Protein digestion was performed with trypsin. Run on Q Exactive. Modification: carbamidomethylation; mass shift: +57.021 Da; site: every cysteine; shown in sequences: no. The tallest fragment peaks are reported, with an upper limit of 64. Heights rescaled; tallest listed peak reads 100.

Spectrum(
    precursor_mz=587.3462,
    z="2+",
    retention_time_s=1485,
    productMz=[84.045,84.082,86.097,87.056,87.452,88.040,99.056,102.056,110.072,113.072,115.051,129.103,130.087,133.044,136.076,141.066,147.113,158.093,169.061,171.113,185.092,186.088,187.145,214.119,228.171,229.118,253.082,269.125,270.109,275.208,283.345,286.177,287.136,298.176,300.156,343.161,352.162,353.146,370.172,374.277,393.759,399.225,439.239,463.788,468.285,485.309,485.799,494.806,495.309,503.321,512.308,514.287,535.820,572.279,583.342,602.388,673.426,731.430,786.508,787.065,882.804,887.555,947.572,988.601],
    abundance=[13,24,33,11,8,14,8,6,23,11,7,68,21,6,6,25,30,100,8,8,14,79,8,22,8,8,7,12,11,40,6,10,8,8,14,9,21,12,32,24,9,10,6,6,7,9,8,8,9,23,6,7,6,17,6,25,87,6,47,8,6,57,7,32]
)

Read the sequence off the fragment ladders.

For precursor m/z 587.3462 and charge 2+: neutral mass 1172.678 Da.

y series from the C-terminal end, starting value H2O + H+ (19.018):
y1 147.113: +128.095 = K
y2 275.208: +128.095 = K
y3 374.277: +99.069 = V
y4 503.321: +129.044 = E
y5 602.388: +99.067 = V
y6 673.426: +71.038 = A
y7 786.508: +113.082 = L/I
y8 887.555: +101.047 = T
y9 988.601: +101.046 = T
Last y ion to MH+: 185.08 = a mass that would fit A + N, or G + Q

b ladder, read from the N-terminal end, beginning with a proton (1.007):
b2 186.088: +185.081 = a mass that would fit A + N, or G + Q
b3 287.136: +101.048 = T

Sequence with mass gaps: <gap 185.081>TTLAVEVKK. Mass does not tell L from I, so L stands for either.

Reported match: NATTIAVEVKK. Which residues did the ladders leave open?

185.081 Da is NA, whose residues add up to 185.080.
The peptide's calculated mass is 1172.676 Da.

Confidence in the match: secure
Peak labels: 158.093 a2, 673.426 y6, 186.088 b2, 129.103 y1-H2O, 887.555 y8, 786.508 y7, 275.208 y2, 86.097 immonium L/I, 988.601 y9, 370.172 b4-H2O, 147.113 y1, 602.388 y5, 84.082 immonium K-NH3, 374.277 y3, 503.321 y4, 130.087 y1-NH3, 300.156 AVE internal, 84.045 immonium E-H2O, 269.125 b3-H2O, 87.056 a1, 270.109 b3-NH3, 286.177 TIA internal, 399.225 AVEV internal, 495.309 y9^2+ isotope, 393.759 y7^2+, 485.309 y4-H2O, 229.118 VE internal, 228.171 VK internal, 494.806 y9^2+, 287.136 b3, 169.061 b2-NH3, 171.113 AV internal, 485.799 y9-H2O^2+, 102.056 immonium E